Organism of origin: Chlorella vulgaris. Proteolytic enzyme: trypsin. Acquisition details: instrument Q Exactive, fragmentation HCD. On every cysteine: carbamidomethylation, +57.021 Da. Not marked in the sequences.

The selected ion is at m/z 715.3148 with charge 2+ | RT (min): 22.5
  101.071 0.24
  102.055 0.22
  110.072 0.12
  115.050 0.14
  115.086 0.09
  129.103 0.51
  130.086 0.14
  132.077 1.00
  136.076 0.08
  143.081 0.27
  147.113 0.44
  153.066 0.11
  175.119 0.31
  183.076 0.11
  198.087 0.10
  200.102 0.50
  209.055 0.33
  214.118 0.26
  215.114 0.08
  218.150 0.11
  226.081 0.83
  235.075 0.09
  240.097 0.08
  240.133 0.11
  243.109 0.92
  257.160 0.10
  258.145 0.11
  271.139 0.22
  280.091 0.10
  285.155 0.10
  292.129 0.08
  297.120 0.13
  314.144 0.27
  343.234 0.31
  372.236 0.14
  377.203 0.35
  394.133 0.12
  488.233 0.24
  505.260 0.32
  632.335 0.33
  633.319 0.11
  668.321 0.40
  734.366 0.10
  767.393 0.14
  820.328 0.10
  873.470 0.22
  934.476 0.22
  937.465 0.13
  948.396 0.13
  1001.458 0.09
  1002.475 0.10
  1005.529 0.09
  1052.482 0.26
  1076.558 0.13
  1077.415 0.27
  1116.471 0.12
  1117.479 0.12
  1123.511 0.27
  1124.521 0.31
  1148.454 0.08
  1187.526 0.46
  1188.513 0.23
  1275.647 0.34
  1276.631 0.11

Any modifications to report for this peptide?
Yes - oxidation on M6.

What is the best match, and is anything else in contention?
NQADSM[Oxidation]VYQTEK
Estimated probability: 0.99

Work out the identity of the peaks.
147.113 y1, 377.203 y3, 505.260 y4, 668.321 y5, 767.393 y6, 1001.458 y8, 1116.471 y9, 1187.526 y10, 243.109 b2, 314.144 b3, 129.103 y1-H2O, 130.086 y1-NH3, 258.145 y2-H2O, 488.233 y4-NH3, 937.465 y8-CH4SO, 1052.482 y9-CH4SO, 226.081 b2-NH3, 297.120 b3-NH3, 215.114 a2, 101.071 imm Q, 102.055 imm E, 136.076 imm Y, 1117.479 y9+i

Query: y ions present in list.
y1, y3, y4, y5, y6, y8, y9 and y10.

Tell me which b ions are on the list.
b2 and b3.

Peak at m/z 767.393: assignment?
m/z 767.393 represents y6, namely the last 6 residues (VYQTEK), charge 1+.

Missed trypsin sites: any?
No, none.